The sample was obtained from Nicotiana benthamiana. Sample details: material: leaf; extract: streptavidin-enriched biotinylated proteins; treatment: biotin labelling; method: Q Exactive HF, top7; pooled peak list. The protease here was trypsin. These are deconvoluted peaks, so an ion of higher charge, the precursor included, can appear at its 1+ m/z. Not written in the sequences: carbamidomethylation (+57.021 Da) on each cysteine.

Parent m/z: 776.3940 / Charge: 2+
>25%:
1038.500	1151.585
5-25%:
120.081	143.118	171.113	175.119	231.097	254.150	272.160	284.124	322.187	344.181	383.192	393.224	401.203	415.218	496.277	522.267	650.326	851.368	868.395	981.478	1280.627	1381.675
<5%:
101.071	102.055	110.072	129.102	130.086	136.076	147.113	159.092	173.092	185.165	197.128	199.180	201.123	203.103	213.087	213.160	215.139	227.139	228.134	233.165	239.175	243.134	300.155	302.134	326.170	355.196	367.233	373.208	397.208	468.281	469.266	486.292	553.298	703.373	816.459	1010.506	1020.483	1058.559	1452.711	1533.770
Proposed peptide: VATELGLW[+31.9898]QEAFR [probable, 90%]
PTMs: dioxidation on W8
Molecular formula: C70H106N18O22
Calculated monoisotopic mass: 1550.7729 Da
Precursor mass error: +0.3 ppm
Share of listed intensity explained: 87%
Bond coverage: 12 of 12
Observed mass: 1550.773 Da
Residues the ladder does not order: none
Marked peaks:
ion	m/z
y8	1038.500
y9	1151.585
y6	868.395
y7	981.478
b2	171.113
internal TE	231.097
a2	143.118
b4-H2O	383.192
y6-NH3	851.368
y10	1280.627
Imm-F	120.081
y1	175.119
y5	650.326
b3	272.160
b3-H2O	254.150
y11	1381.675
y3	393.224
internal ATE-H2O	284.124
b4	401.203
y4	522.267
y2	322.187
b5-H2O	496.277
internal TEL	344.181
internal ATEL	415.218
internal ATE	302.134
internal TE-H2O	213.087
internal TE-CO	203.103
internal AT	173.092
Imm-W	159.092
internal EL-CO	215.139
Imm-E	102.055
a4	373.208
internal EL	243.134
Imm-Q	101.071
y8-H2O	1020.483
internal ELG	300.155
internal TEL-H2O	326.170
y12	1452.711
b6-H2O	553.298